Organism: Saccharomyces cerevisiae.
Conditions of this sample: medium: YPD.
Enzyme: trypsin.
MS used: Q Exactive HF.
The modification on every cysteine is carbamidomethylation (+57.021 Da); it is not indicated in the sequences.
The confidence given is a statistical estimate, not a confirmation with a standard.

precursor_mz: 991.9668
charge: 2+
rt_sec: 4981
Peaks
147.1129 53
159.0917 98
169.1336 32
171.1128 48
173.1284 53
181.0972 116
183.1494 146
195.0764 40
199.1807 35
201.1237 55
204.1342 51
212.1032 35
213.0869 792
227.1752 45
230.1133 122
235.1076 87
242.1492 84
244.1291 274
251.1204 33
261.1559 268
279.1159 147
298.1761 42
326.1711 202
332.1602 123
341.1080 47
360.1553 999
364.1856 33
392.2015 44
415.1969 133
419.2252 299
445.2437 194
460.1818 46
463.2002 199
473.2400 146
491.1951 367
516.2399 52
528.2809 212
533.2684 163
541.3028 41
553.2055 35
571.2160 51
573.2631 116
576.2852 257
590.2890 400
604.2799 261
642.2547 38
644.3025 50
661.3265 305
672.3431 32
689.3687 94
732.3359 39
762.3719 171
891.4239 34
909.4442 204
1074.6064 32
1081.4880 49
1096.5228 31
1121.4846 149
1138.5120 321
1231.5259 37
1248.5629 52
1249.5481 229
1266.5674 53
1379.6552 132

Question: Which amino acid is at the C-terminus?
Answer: The residue is lysine (K).

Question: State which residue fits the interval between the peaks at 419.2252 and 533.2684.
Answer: It works out to 114.0432, which fits asparagine (N) (residue mass 114.0429).

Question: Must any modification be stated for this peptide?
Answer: Negative.

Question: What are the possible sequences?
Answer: IPDFMLQGGDFTAGNGTGGK
Certainty: secure
Alternatives: nothing close

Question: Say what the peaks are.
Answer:
- y(1), 147.1129
- a(2), 183.1494
- y(2), 204.1342
- int TAG-H2O, 212.1032
- int PD, 213.0869
- int TAG, 230.1133
- int LQ, 242.1492
- y(3)-NH3, 244.1291
- int FM-CO, 251.1204
- y(3), 261.1559
- int FM, 279.1159
- a(3), 298.1761
- b(3), 326.1711
- int PDF, 360.1553
- int FML, 392.2015
- y(5), 419.2252
- a(4), 445.2437
- b(4), 473.2400
- int PDFM, 491.1951
- y(6)-NH3, 516.2399
- y(6), 533.2684
- y(7)-NH3, 573.2631
- a(5), 576.2852
- y(7), 590.2890
- b(5), 604.2799
- y(8)-NH3, 644.3025
- y(8), 661.3265
- int PDFMLQ, 732.3359
- y(9), 762.3719
- y(10)-H2O, 891.4239
- y(10), 909.4442
- y(12), 1081.4880
- y(13)-NH3, 1121.4846
- y(13), 1138.5120
- y(14)-H2O, 1248.5629
- y(14)-NH3, 1249.5481
- y(14), 1266.5674
- y(15), 1379.6552

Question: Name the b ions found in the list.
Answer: b3, b4 and b5.

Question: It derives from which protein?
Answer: Peptidyl-prolyl cis-trans isomerase (CPR1, P14832), residues 55 to 74.